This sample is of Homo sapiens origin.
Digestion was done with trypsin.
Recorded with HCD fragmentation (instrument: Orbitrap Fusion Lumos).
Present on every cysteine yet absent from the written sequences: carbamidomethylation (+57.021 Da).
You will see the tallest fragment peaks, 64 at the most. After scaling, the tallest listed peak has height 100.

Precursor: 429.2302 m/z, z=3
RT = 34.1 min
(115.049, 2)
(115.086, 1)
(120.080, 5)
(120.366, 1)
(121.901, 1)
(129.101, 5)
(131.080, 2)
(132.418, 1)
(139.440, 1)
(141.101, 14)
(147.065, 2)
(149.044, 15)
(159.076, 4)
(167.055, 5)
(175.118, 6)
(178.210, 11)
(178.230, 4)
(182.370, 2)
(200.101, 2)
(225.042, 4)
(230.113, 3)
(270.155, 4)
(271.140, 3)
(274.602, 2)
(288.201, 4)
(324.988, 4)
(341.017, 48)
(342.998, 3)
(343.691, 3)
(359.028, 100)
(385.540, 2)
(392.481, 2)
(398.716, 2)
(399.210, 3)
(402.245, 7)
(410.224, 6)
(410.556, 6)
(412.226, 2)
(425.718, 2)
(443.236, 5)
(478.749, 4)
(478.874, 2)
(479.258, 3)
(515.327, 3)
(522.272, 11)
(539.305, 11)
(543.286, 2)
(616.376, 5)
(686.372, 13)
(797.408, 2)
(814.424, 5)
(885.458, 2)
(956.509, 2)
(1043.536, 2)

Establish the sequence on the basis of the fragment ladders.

Taking the precursor at m/z 429.2302 with its charge of 3+, we get a neutral mass of 1284.669 Da.

From the C-terminus, the y series, with water plus one proton (19.018) as its origin:
y1 175.118: +156.100 = R
y2 288.201: +113.083 = L/I
y3 402.245: +114.044 = N
y4 539.305: +137.060 = H
y5 686.372: +147.067 = F
y6 814.424: +128.052 = Q
y7 885.458: +71.034 = A
y8 956.509: +71.051 = A
y9 1043.536: +87.027 = S
End of the y ladder to MH+: 242.14 = maybe E + L/I, or K + N; order not shown

So far the sequence reads <gap 242.14>SAAQFHNLR, with masses in place of the unread parts. Each L may be isoleucine.

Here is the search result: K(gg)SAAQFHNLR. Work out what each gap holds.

242.14 = K(gg) (calculated 242.138)
Peptide mass: 1284.669 Da (calculated).

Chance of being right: 99%
Fragment annotation: 120.080 (F immonium) | 175.118 (y1) | 230.113 (int SAA) | 270.155 (y4 2+) | 271.140 (int AAQ) | 288.201 (y2) | 343.691 (y5 2+) | 399.210 (y6-NH3 2+) | 402.245 (y3) | 443.236 (y7 2+) | 478.749 (y8 2+) | 522.272 (y9 2+) | 539.305 (y4) | 686.372 (y5) | 797.408 (y6-NH3) | 814.424 (y6) | 885.458 (y7) | 956.509 (y8) | 1043.536 (y9)